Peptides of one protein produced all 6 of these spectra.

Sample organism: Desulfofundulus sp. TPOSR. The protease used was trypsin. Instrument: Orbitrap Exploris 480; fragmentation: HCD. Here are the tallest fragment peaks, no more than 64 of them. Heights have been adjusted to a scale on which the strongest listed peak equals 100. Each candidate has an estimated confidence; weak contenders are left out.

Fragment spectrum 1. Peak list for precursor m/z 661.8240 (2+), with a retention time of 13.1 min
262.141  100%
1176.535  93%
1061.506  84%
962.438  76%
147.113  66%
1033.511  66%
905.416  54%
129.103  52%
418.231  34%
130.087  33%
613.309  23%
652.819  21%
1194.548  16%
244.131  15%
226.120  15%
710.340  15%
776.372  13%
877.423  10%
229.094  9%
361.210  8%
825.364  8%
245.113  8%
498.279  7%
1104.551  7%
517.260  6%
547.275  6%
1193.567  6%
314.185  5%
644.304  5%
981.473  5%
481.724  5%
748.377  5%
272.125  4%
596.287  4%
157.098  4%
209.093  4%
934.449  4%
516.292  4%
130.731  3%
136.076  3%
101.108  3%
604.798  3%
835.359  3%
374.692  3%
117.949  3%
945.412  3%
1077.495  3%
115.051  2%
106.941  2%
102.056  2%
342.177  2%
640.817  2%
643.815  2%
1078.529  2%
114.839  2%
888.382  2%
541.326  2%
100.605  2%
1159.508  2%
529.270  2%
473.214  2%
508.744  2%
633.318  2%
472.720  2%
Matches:
1. GGNIRDYEGVDK, probability 99%
Fragment matches: 147.11 is y1 | 262.14 is y2 | 361.21 is y3 | 418.23 is y4 | 547.28 is y5 | 710.34 is y6 | 825.36 is y7 | 981.47 is y8 | 604.80 is y10(2+) | 633.32 is y11(2+) | 115.05 is b2 | 229.09 is b3 | 342.18 is b4 | 498.28 is b5 | 613.31 is b6 | 776.37 is b7 | 905.42 is b8 | 962.44 is b9 | 481.72 is b9(2+) | 1061.51 is b10 | 1176.54 is b11 | 129.10 is y1-18 | 130.09 is y1-17 | 244.13 is y2-18 | 245.11 is y2-17 | 596.29 is b6-17 | 888.38 is b8-17 | 945.41 is b9-17 | 472.72 is b9-18(2+) | 1159.51 is b11-17 | 314.19 is a4 | 748.38 is a7 | 877.42 is a8 | 1033.51 is a10 | 652.82 is precursor-18(2+) | 157.10 is internal-GV | 272.13 is internal-GVD | 101.11 is imm(K) | 102.06 is imm(E) | 136.08 is imm(Y)

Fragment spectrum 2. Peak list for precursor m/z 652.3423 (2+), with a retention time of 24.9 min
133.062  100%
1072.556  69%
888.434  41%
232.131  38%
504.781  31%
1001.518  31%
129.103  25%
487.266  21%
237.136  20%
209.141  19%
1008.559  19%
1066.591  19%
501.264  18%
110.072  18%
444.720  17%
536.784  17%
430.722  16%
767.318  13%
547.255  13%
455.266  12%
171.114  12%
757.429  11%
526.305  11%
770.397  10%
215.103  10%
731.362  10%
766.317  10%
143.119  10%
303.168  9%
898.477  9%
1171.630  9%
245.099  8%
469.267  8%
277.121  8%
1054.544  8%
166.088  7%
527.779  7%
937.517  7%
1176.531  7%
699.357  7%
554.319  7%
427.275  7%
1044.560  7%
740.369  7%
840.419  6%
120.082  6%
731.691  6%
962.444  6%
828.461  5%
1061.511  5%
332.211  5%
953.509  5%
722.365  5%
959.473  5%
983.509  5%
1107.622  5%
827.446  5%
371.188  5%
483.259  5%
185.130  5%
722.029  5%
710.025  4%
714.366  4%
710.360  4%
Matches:
1. SSKPM(+15.99)PPFIAVN, probability 98%
Fragment matches: 133.06 is y1 | 232.13 is y2 | 757.43 is y7 | 303.17 is b3 | 547.26 is b5 | 371.19 is b7(2+) | 888.43 is b8 | 444.72 is b8(2+) | 1001.52 is b9 | 501.26 is b9(2+) | 1072.56 is b10 | 536.78 is b10(2+) | 1171.63 is b11 | 215.10 is y2-17 | 937.52 is y9-64 | 483.26 is b5-64 | 983.51 is b9-18 | 1008.56 is b10-64 | 1054.54 is b10-18 | 527.78 is b10-18(2+) | 1107.62 is b11-64 | 1044.56 is a10 | 143.12 is internal-AV-28 | 171.11 is internal-AV | 185.13 is internal-IA | 245.10 is internal-PM(+15.99) | 455.27 is internal-PPFI | 526.31 is internal-PPFIA | 699.36 is internal-PM(+15.99)PPFI | 120.08 is imm(F)

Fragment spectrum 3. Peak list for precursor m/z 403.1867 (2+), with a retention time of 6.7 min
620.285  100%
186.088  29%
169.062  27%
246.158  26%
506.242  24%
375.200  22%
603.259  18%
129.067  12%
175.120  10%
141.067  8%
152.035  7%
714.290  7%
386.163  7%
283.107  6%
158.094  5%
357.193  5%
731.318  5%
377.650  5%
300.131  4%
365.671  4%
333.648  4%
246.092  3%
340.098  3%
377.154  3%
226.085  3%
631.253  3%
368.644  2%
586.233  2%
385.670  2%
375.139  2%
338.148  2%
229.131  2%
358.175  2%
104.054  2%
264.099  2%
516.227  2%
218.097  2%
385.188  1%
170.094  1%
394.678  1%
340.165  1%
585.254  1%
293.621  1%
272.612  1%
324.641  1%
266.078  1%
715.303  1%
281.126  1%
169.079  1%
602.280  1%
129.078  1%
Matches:
1. GQNMEAR, probability 99%
Fragment matches: 175.12 is y1 | 246.16 is y2 | 375.20 is y3 | 506.24 is y4 | 620.29 is y5 | 186.09 is b2 | 300.13 is b3 | 631.25 is b6 | 229.13 is y2-17 | 357.19 is y3-18 | 358.18 is y3-17 | 602.28 is y5-18 | 603.26 is y5-17 | 731.32 is y6-17 | 365.67 is y6-18(2+) | 169.06 is b2-17 | 283.11 is b3-17 | 158.09 is a2 | 218.10 is internal-NM-28 | 246.09 is internal-NM | 104.05 is imm(M)

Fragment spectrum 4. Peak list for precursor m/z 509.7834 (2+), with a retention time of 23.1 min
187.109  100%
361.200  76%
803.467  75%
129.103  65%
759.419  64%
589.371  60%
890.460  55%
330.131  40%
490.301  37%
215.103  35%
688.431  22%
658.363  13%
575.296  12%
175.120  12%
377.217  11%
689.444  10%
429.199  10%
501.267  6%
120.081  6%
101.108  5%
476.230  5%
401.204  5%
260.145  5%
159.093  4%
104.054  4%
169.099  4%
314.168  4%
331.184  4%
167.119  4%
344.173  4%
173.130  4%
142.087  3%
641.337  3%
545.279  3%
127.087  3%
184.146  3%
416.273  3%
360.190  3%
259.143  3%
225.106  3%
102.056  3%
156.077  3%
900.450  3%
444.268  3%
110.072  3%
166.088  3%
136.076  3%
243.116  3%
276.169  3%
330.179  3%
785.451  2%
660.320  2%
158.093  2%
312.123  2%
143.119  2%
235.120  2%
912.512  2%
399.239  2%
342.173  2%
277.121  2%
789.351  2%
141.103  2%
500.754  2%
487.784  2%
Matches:
1. KMAIVDWR, probability 99%
Fragment matches: 175.12 is y1 | 361.20 is y2 | 476.23 is y3 | 575.30 is y4 | 759.42 is y6 | 890.46 is y7 | 260.15 is b2 | 331.18 is b3 | 444.27 is b4 | 658.36 is b6 | 158.09 is y1-17 | 344.17 is y2-17 | 243.12 is b2-17 | 641.34 is b6-17 | 101.11 is a1 | 416.27 is a4 | 501.27 is precursor-17(2+) | 104.05 is imm(M) | 159.09 is imm(W)

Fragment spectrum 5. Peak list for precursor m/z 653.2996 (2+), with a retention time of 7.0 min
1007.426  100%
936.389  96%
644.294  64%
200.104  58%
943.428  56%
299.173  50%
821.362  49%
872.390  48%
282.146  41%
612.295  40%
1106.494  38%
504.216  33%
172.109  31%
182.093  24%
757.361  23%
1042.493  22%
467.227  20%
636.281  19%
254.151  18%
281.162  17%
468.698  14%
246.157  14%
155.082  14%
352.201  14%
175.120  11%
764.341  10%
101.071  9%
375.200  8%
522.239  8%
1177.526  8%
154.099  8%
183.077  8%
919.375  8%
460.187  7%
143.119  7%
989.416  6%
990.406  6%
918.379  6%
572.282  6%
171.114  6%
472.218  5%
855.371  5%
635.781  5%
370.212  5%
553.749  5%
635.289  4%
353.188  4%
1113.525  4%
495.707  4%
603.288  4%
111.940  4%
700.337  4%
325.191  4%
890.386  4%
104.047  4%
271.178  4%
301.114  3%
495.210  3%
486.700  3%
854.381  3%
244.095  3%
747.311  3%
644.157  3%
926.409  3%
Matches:
1. QAVAN(+0.98)GQNM(+15.99)EAR, probability 99%
Fragment matches: 175.12 is y1 | 246.16 is y2 | 375.20 is y3 | 522.24 is y4 | 636.28 is y5 | 764.34 is y6 | 821.36 is y7 | 936.39 is y8 | 468.70 is y8(2+) | 1007.43 is y9 | 504.22 is y9(2+) | 1106.49 is y10 | 553.75 is y10(2+) | 1177.53 is y11 | 200.10 is b2 | 299.17 is b3 | 370.21 is b4 | 572.28 is y5-64 | 700.34 is y6-64 | 747.31 is y6-17 | 757.36 is y7-64 | 872.39 is y8-64 | 918.38 is y8-18 | 460.19 is y8-17(2+) | 943.43 is y9-64 | 989.42 is y9-18 | 990.41 is y9-17 | 472.22 is y9-64(2+) | 495.21 is y9-18(2+) | 495.71 is y9-17(2+) | 1042.49 is y10-64 | 182.09 is b2-18 | 183.08 is b2-17 | 281.16 is b3-18 | 282.15 is b3-17 | 352.20 is b4-18 | 467.23 is b5-18 | 101.07 is a1 | 172.11 is a2 | 271.18 is a3 | 644.29 is precursor-18(2+) | 143.12 is internal-AV-28 | 171.11 is internal-AV | 244.10 is internal-AN(+0.98)G | 301.11 is internal-N(+0.98)GQ

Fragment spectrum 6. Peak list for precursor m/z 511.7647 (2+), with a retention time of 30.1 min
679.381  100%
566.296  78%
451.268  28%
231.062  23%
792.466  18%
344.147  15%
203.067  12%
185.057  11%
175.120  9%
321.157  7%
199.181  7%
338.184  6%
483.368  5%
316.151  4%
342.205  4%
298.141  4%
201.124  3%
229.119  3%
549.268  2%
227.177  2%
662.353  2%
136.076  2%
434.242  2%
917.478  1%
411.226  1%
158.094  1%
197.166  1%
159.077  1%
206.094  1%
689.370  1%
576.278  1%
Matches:
1. EDVIDIYR, probability 99%
Fragment matches: 175.12 is y1 | 338.18 is y2 | 451.27 is y3 | 566.30 is y4 | 679.38 is y5 | 344.15 is b3 | 158.09 is y1-17 | 321.16 is y2-17 | 434.24 is y3-17 | 549.27 is y4-17 | 662.35 is y5-17 | 316.15 is a3 | 201.12 is internal-ID-28 | 229.12 is internal-ID | 342.21 is internal-IDI | 136.08 is imm(Y)

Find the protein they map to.
Iron-containing alcohol dehydrogenase (GFC01_00315, A0A6N7IMC2, Desulfofundulus thermobenzoicus).

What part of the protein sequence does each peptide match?
GGNIRDYEGVDK (118-129), SSKPMPPFIAVN (130-141), KMAIVDWR (164-171), QAVANGQNMEAR (233-244), GQNMEAR (238-244), EDVIDIYR (377-384).

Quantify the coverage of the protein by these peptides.
The covered part amounts to 52 of 387 residues (13%).